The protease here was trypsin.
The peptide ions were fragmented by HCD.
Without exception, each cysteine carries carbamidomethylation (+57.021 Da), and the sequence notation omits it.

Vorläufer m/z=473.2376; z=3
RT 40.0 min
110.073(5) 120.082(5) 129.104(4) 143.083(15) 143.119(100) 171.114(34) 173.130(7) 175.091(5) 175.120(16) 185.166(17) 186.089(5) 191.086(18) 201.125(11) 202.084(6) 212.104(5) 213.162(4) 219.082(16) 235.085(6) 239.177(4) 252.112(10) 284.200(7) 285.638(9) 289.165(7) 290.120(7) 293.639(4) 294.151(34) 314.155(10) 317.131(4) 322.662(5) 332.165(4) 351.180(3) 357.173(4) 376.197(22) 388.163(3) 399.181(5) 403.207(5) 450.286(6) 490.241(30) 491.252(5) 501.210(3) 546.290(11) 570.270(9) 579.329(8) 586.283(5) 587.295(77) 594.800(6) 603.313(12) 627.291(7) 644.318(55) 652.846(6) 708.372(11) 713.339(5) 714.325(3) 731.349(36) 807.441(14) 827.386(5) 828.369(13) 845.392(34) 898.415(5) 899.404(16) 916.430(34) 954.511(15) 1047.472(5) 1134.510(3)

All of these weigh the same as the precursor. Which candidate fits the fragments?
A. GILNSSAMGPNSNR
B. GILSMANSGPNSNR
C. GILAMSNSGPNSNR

Answer: B
Matches (b and y ions) = 11 for A, 15 for B and 13 for C.

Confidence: 99%
Fragment matches: y1 at 175.120; y2 at 289.165; y3 at 376.197; y4 at 490.241; y5 at 587.295; y5^2+ at 294.151; y6 at 644.318; y6^2+ at 322.662; y7 at 731.349; y8 at 845.392; y9 at 916.430; y10 at 1047.472; y11 at 1134.510; b2 at 171.114; b3 at 284.200; y5-NH3 at 570.270; y5-NH3^2+ at 285.638; y6-NH3 at 627.291; y7-H2O at 713.339; y7-NH3 at 714.325; y7-H2O^2+ at 357.173; y8-H2O at 827.386; y8-NH3 at 828.369; y9-H2O at 898.415; y9-NH3 at 899.404; a2 at 143.119; int. LS-CO at 173.130; int. AN at 186.089; int. SM-CO at 191.086; int. LS at 201.125; int. NS at 202.084; int. PN at 212.104; int. SM at 219.082; int. SMA at 290.120; int. LSM-H2O at 314.155; int. MAN at 317.131; int. LSM at 332.165; int. LSMA at 403.207